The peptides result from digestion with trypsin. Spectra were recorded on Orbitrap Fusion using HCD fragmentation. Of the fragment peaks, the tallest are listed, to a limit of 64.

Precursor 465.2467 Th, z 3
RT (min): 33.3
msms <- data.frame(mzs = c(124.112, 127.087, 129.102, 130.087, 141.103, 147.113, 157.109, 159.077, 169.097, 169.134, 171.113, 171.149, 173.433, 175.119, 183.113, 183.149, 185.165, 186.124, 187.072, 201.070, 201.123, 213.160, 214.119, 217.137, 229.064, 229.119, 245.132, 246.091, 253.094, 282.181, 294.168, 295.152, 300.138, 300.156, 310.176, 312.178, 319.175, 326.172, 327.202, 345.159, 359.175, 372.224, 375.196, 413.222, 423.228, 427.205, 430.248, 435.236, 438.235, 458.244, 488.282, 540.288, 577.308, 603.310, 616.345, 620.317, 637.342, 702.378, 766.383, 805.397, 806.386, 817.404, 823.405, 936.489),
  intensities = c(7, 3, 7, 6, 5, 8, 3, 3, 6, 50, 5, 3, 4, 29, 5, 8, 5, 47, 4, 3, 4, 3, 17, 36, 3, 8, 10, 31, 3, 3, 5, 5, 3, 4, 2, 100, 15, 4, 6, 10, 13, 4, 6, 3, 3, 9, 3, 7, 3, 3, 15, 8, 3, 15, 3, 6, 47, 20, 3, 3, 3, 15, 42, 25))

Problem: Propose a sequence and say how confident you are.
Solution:
1. IMNVIGEPIDHR (99%)

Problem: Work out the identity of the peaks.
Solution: y1-H2O 157.109, internal-GE-CO 159.077, internal-IG 171.113, y1 175.119, internal-VI-CO 185.165, internal-NV-CO 186.124, internal-GE 187.072, internal-ID-CO 201.123, internal-VI 213.160, internal-NV 214.119, a2 217.137, internal-ID 229.119, b2 245.132, internal-MN 246.091, internal-DH 253.094, y2-H2O 294.168, y2-NH3 295.152, internal-IGE 300.156, y2 312.178, y5^2 319.175, internal-PID 326.172, internal-NVI 327.202, internal-MNV 345.159, b3 359.175, y3 427.205, a4 430.248, b4 458.244, y4 540.288, y5-NH3 620.317, y5 637.342, y6 766.383, y7-H2O 805.397, y7-NH3 806.386, y7 823.405, y8 936.489

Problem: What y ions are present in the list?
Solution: y1, y2, y3, y4, y5, y6, y7 and y8.